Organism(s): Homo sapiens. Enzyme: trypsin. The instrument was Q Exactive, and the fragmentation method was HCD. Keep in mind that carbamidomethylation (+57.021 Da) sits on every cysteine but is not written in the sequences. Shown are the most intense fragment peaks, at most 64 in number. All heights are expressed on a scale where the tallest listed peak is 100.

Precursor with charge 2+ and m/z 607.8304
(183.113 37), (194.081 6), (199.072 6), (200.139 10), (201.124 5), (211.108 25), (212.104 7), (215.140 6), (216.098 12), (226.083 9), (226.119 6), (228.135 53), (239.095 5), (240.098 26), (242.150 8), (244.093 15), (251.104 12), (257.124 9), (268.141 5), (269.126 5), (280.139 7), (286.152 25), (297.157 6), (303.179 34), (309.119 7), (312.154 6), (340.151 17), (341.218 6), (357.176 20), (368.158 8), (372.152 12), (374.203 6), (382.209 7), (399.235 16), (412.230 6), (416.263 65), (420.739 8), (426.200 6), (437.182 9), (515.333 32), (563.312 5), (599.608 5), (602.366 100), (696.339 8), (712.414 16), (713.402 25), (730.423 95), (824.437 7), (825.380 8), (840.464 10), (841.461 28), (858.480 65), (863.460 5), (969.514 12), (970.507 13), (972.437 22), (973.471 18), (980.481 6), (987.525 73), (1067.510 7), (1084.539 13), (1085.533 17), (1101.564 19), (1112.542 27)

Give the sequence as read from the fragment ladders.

A precursor at m/z 607.8304 with charge 2+ means a neutral mass of 1213.646 Da.

Here is the y series, read from the C-terminus and starting from water plus a proton (19.018):
y2 303.179: +284.161 = perhaps Q + R (order unknown)
y3 416.263: +113.084 = L/I
y4 515.333: +99.070 = V
y5 602.366: +87.033 = S
y6 730.423: +128.057 = Q
y7 858.480: +128.057 = Q
y8 987.525: +129.045 = E
y9 1101.564: +114.039 = N
Between the last y ion and the whole peptide (MH+): 113.09 = L/I

Here is the b series, read from the N-terminus and starting from a proton (1.007):
b2 228.135: +227.128 = perhaps A + R, or L/I + N, or Q + V (order unknown)
b3 357.176: +129.041 = E

So far the sequence reads LNEQQSVL<284.161>, with masses in place of the unread parts. Any L could be I.

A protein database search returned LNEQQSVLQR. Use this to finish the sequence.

QR weighs 284.160, for the gap of 284.161.
Total: 1213.641 Da calculated, 1213.646 Da from the precursor.

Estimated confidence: 99%
Matched peaks: a(2) 200.139 | b(2)-NH3 211.108 | QS internal 216.098 | NE-H2O internal 226.083 | b(2) 228.135 | LQ internal 242.150 | NE internal 244.093 | QQ internal 257.124 | y(2)-NH3 286.152 | y(2) 303.179 | b(3)-NH3 340.151 | VLQ internal 341.218 | b(3) 357.176 | NEQ internal 372.152 | y(3)-NH3 399.235 | y(3) 416.263 | y(7)-H2O 2+ 420.739 | y(4) 515.333 | y(5) 602.366 | y(6)-H2O 712.414 | y(6)-NH3 713.402 | y(6) 730.423 | y(7)-H2O 840.464 | y(7)-NH3 841.461 | y(7) 858.480 | y(8)-H2O 969.514 | y(8)-NH3 970.507 | y(8) 987.525 | y(9)-NH3 1084.539 | y(9)-NH3 isotope 1085.533 | y(9) 1101.564